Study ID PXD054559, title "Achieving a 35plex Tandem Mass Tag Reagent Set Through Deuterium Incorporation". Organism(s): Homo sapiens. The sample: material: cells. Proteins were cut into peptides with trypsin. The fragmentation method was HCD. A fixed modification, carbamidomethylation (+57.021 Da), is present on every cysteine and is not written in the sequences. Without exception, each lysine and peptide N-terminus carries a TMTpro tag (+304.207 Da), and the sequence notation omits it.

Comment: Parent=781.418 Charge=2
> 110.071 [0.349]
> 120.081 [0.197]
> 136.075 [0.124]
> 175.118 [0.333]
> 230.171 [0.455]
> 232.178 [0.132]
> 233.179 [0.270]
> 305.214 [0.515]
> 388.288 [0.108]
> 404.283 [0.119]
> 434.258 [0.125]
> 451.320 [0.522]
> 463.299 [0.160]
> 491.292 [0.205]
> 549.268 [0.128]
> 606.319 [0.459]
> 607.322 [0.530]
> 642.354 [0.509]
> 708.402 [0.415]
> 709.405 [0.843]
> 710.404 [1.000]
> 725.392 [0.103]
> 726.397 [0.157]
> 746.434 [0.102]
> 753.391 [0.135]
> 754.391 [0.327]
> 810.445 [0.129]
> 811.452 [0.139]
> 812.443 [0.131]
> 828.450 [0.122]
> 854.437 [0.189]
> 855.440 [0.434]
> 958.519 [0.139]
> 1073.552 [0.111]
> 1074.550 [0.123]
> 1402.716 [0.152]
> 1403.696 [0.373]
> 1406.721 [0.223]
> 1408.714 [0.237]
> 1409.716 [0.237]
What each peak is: 451.320 [y1]; 708.402 [y3]; 491.292 [b1]; 606.319 [b2]; 753.391 [b3]; 854.437 [b4]; 463.299 [a1]; 725.392 [a3]; 120.081 [immonium F]; 305.214 [tag ion]
Peptide matches:
1) WDFTPCK (95%)
PTMs: only the fixed ones; Bonds covered: 5 of 6; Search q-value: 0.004; Observed mass: 1560.821 Da; Residues whose order the peaks leave open: P5-C6